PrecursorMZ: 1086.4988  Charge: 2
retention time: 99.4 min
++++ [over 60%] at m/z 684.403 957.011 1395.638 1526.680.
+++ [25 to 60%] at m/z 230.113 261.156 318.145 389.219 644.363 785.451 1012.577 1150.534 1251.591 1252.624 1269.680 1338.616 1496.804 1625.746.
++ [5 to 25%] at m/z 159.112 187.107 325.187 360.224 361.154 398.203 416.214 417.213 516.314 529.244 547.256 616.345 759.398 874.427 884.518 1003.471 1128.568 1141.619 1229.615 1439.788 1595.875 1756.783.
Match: SVTQMVMGSTFEDDQEVIR
Confidence: almost certain
Error: -2.0 ppm
Backbone bonds with an ion: 12 of 18
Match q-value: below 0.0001
Taxon: Homo sapiens
Ions assigned: [(159.112, "a2"), (187.107, "b2"), (230.113, "internal TQ"), (361.154, "internal TQM"), (398.203, "b4-H2O"), (416.214, "b4"), (516.314, "y4"), (529.244, "b5-H2O"), (547.256, "b5"), (759.398, "y6"), (874.427, "y7"), (1003.471, "y8"), (1150.534, "y9"), (1251.591, "y10"), (1338.616, "y11"), (1395.638, "y12"), (1526.680, "y13"), (1625.746, "y14"), (1756.783, "y15")]
Likely interfering peptide: FLPGYVGGIQEGAVTPAGVVNK/2 at m/z 1087.08, with y2 261.156, y3 360.224, y7 684.403, y8 785.451, y9 884.518, y11 1012.577, y12 1141.619, y13 1269.680, y15 1439.788, y16 1496.804, y17 1595.875

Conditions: The sample under study is from Homo sapiens. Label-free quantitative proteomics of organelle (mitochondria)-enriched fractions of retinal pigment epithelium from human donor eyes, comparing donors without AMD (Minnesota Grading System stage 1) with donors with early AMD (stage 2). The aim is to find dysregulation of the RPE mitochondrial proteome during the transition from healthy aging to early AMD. Digestion was done with trypsin. These spectra were measured on Orbitrap Fusion Lumos.